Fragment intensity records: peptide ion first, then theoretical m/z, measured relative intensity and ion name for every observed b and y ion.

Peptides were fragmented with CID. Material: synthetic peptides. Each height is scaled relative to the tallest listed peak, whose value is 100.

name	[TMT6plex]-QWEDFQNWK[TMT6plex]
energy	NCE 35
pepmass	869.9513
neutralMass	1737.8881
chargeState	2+
1381.674 31 (y8)
1363.627 11 (b8)
1195.594 16 (y7)
1177.548 20 (b7)
1066.552 24 (y6)
1063.505 16 (b6)
951.525 80 (y5)
935.446 11 (b5)
804.457 13 (y4)
788.378 100 (b4)
691.341 5 (y8++)
676.398 19 (y3)
673.351 22 (b3)
562.355 17 (y2)
544.308 11 (b2)
376.276 19 (y1)
358.229 21 (b1)
$$$$

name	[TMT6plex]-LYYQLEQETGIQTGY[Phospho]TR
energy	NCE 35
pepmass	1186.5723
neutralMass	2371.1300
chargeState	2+
1866.827 16 (y15)
1853.948 4 (b14)
1796.927 9 (b13)
1703.764 3 (y14)
1695.879 23 (b12)
1575.705 25 (y13)
1567.821 56 (b11)
1462.621 14 (y12)
1454.736 23 (b10)
1397.715 42 (b9)
1333.578 3 (y11)
1296.667 65 (b8)
1205.520 7 (y10)
1167.625 40 (b7)
1076.477 63 (y9)
1039.566 100 (b6)
1015.449 6 (y16++)
975.430 65 (y8)
933.917 2 (y15++)
918.408 23 (y7)
910.524 66 (b5)
852.385 6 (y14++)
805.324 2 (y6)
797.440 84 (b4)
788.356 70 (y13++)
731.814 1 (y12++)
677.265 46 (y5)
669.381 41 (b3)
667.293 2 (y11++)
603.264 1 (y10++)
576.218 24 (y4)
519.196 6 (y3)
506.318 46 (b2)
488.218 2 (y8++)
343.254 7 (b1)
$$$$

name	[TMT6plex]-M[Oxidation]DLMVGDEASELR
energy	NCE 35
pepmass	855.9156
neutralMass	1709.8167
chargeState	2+
1536.712 4 (b12)
1423.628 15 (b11)
1334.626 14 (y12)
1294.586 2 (b10)
1219.599 66 (y11)
1207.554 5 (b9)
1136.516 12 (b8)
1106.515 21 (y10)
1007.474 44 (b7)
975.474 19 (y9)
892.447 4 (b6)
876.406 30 (y8)
835.426 22 (b5)
819.384 5 (y7)
736.357 15 (b4)
704.357 100 (y6)
667.816 1 (y12++)
610.303 18 (y11++)
605.317 9 (b3)
575.315 24 (y5)
504.278 3 (y4)
492.233 19 (b2)
417.246 1 (y3)
377.206 4 (b1)
288.203 23 (y2)
$$$$

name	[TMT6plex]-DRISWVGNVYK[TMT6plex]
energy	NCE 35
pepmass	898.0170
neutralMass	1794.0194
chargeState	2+
1450.837 5 (y10)
1419.758 11 (b10)
1294.736 9 (y9)
1256.695 7 (b9)
1181.652 7 (y8)
1157.626 6 (b8)
1094.620 5 (y7)
1043.583 2 (b7)
986.562 6 (b6)
908.540 7 (y6)
887.494 2 (b5)
809.472 17 (y5)
752.450 4 (y4)
725.922 100 (y10++)
710.383 2 (b10++)
701.414 2 (b4)
647.871 1 (y9++)
638.407 6 (y3)
628.851 3 (b9++)
614.382 3 (b3)
579.317 3 (b8++)
539.339 12 (y2)
501.298 4 (b2)
376.276 16 (y1)
345.197 4 (b1)
$$$$

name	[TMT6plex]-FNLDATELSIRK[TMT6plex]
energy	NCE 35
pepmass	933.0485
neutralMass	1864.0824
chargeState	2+
1489.821 18 (b11)
1488.858 18 (y11)
1374.815 8 (y10)
1333.720 2 (b10)
1261.731 19 (y9)
1220.636 3 (b9)
1146.704 91 (y8)
1133.604 11 (b8)
1075.667 13 (y7)
1020.520 22 (b7)
974.620 7 (y6)
891.477 8 (b6)
845.577 34 (y5)
790.430 12 (b5)
744.933 13 (y11++)
732.493 14 (y4)
719.393 100 (b4)
687.911 3 (y10++)
645.461 3 (y3)
631.369 3 (y9++)
604.366 12 (b3)
573.856 32 (y8++)
532.377 4 (y2)
491.282 16 (b2)
377.239 14 (b1)
376.276 22 (y1)
$$$$

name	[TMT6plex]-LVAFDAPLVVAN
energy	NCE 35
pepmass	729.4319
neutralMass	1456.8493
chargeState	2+
1155.698 75 (b9)
1056.629 37 (b8)
846.492 100 (b6)
775.455 19 (b5)
683.409 12 (y7)
660.428 12 (b4)
612.372 19 (y6)
513.360 6 (b3)
303.166 12 (y3)
$$$$

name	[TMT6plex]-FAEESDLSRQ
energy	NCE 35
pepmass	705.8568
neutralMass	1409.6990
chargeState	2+
1108.536 9 (b8)
1034.475 16 (y9)
1021.504 14 (b7)
963.438 10 (y8)
908.420 100 (b6)
834.395 14 (y7)
793.393 10 (b5)
632.822 64 (b9++)
618.321 4 (y5)
577.318 55 (b3)
517.741 2 (y9++)
503.294 93 (y4)
448.276 11 (b2)
390.210 3 (y3)
377.239 13 (b1)
$$$$

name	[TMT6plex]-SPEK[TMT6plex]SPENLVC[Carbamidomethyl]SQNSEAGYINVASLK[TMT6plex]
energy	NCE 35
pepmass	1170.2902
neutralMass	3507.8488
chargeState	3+
1969.985 15 (y16)
1809.954 11 (y15)
1786.941 4 (b12)
1722.922 4 (y14)
1699.909 7 (b11)
1596.834 33 (y25++)
1594.864 19 (y13)
1567.297 19 (b25++)
1539.878 30 (b10)
1510.755 11 (b24++)
1483.786 11 (y23++)
1480.821 19 (y12)
1467.239 30 (b23++)
1440.810 19 (b9)
1431.721 74 (b22++)
1393.789 22 (y11)
1382.187 41 (b21++)
1327.726 11 (b8)
1325.165 74 (b20++)
1305.158 4 (y22++)
1268.623 100 (b19++)
1264.746 41 (y10)
1261.642 11 (y21++)
1213.683 7 (b7)
1193.709 59 (y9)
1187.091 33 (b18++)
1158.581 33 (b17++)
1148.594 15 (y19++)
1136.688 33 (y8)
1123.062 81 (b16++)
1084.640 4 (b6)
1058.541 22 (b15++)
1035.030 4 (y17++)
1015.025 44 (b14++)
987.588 15 (b5)
985.496 4 (y16++)
973.624 44 (y7)
958.003 30 (b13++)
900.555 11 (b4)
893.974 11 (b12++)
861.965 30 (y14++)
860.540 67 (y6)
850.458 15 (b11++)
770.443 30 (b10++)
746.497 19 (y5)
720.909 41 (b9++)
664.367 22 (b8++)
647.429 44 (y4)
607.345 15 (b7++)
576.392 22 (y3)
543.298 7 (b3)
494.297 7 (b5++)
489.360 11 (y2)
376.276 19 (y1)
$$$$

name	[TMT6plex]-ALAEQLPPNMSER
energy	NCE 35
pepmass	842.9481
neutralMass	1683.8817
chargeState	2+
1510.777 7 (b12)
1384.689 12 (y12)
1294.703 2 (b10)
1271.605 21 (y11)
1200.568 17 (y10)
1163.662 3 (b9)
1071.525 22 (y9)
952.567 4 (b7)
943.467 20 (y8)
855.514 61 (b6)
830.383 100 (y7)
742.430 96 (b5)
733.330 10 (y6)
692.848 2 (y12++)
636.277 3 (y5)
614.371 36 (b4)
522.234 2 (y4)
485.328 20 (b3)
415.695 3 (y7++)
414.291 19 (b2)
391.194 2 (y3)
301.207 16 (b1)
$$$$

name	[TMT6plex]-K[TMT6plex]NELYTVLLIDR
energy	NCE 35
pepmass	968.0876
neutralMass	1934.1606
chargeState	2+
1761.056 100 (b11)
1646.029 9 (b10)
1532.945 14 (b9)
1419.861 18 (b8)
1348.747 40 (y11)
1306.777 20 (b7)
1234.704 13 (y10)
1207.709 10 (b6)
1106.661 19 (b5)
1105.662 29 (y9)
992.578 13 (y8)
943.598 14 (b4)
881.032 36 (b11++)
830.514 25 (b3)
829.514 9 (y7)
823.518 11 (b10++)
766.976 41 (b9++)
728.466 4 (y6)
710.434 64 (b8++)
701.471 17 (b2)
653.892 42 (b7++)
629.398 8 (y5)
604.358 19 (b6++)
587.428 19 (b1)
553.334 10 (y9++)
516.314 6 (y4)
403.230 3 (y3)
$$$$

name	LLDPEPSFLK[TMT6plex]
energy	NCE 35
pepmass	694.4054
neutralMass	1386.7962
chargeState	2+
1161.635 6 (y8)
1046.608 23 (y7)
1012.535 7 (b9)
949.556 3 (y6)
899.451 7 (b8)
820.513 90 (y5)
752.383 2 (b7)
723.460 6 (y4)
665.350 2 (b6)
637.863 5 (y9++)
636.428 9 (y3)
581.321 71 (y8++)
568.298 23 (b5)
523.808 100 (y7++)
489.360 17 (y2)
475.281 3 (y6++)
439.255 1 (b4)
410.760 44 (y5++)
376.276 20 (y1)
342.202 17 (b3)
227.175 6 (b2)
$$$$

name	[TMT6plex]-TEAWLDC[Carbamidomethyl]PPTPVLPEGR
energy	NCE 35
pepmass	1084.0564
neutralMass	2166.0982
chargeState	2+
1992.994 1 (b16)
1935.972 2 (b15)
1836.895 2 (y16)
1709.877 9 (b13)
1707.852 7 (y15)
1636.815 8 (y14)
1596.793 4 (b12)
1450.736 13 (y13)
1400.672 9 (b10)
1337.652 17 (y12)
1222.625 83 (y11)
1202.571 2 (b8)
1105.519 21 (b7)
1062.594 43 (y10)
965.541 9 (y9)
945.488 100 (b6)
868.489 2 (y8)
830.461 15 (b5)
767.441 22 (y7)
717.377 20 (b4)
571.320 5 (y5)
531.801 2 (y10++)
531.298 16 (b3)
460.260 13 (b2)
458.236 11 (y4)
331.218 2 (b1)
$$$$

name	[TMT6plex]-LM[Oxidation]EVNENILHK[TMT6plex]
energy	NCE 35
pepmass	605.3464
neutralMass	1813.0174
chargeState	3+
1301.697 6 (b9)
1188.613 11 (b8)
1075.529 17 (b7)
961.486 11 (b6)
832.444 17 (b5)
739.503 6 (y4)
719.882 22 (b10++)
718.401 22 (b4)
626.419 50 (y3)
619.332 11 (b3)
513.335 100 (y2)
427.276 11 (y5++)
376.276 56 (y1)
370.255 6 (y4++)
313.713 17 (y3++)
257.171 39 (y2++)
$$$$